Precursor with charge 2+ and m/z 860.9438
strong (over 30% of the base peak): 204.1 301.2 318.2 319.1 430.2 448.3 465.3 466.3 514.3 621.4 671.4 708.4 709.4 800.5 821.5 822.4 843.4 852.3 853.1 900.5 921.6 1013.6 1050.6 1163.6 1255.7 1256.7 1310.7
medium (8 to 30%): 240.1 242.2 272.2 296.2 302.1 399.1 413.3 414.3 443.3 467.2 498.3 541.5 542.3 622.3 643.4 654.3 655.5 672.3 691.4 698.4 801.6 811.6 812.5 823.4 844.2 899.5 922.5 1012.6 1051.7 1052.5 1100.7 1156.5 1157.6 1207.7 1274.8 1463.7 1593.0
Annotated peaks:
| m/z | ion |
|---|---|
| 204.1 | y2+ |
| 319.1 | y3+ |
| 466.3 | y4+ |
| 622.3 | y6+ |
| 709.4 | y7+ |
| 822.4 | y8+ |
| 921.6 | y9+ |
| 1050.6 | y10+ |
| 1163.6 | y11+ |
| 1463.7 | y14+ |
| 430.2 | b4+ |
| 671.4 | b6+ |
| 800.5 | b7+ |
| 899.5 | b8+ |
| 1012.6 | b9+ |
| 1156.5 | b11+ |
| 1255.7 | b12+ |
| 301.2 | y3-H2O+ |
| 448.3 | y4-H2O+ |
| 691.4 | y7-H2O+ |
| 1274.8 | y12-NH3+ |
| 240.1 | b2-H2O+ |
| 413.3 | b4-NH3+ |
| 654.3 | b6-NH3+ |
| 643.4 | a6+ |
| 852.3 | parent-H2O++ |
| 467.2 | y4+ 13C |
| 801.6 | b7+ 13C |
| 823.4 | y8+ 13C |
| 922.5 | y9+ 13C |
| 1051.7 | y10+ 13C |
| 1256.7 | b12+ 13C |
Peptide candidates:
* KEGDQIEVLSGVFN[+0.9840]GK (fair, 80%)
Neutral mass: 1719.873 Da

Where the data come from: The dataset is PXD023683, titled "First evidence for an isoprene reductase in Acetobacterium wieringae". Experimental condition: organism: enrichment culture (Acetobacterium wieringae and Comamonas sp.); material: cells; medium: H2/bicarbonate minimal medium; treatment: isoprene; time: 10 days. Digestion: trypsin. MS/MS on Orbitrap Fusion Lumos, fragmentation by HCD. Fragments were measured at unit resolution, so match them within 0.5 m/z.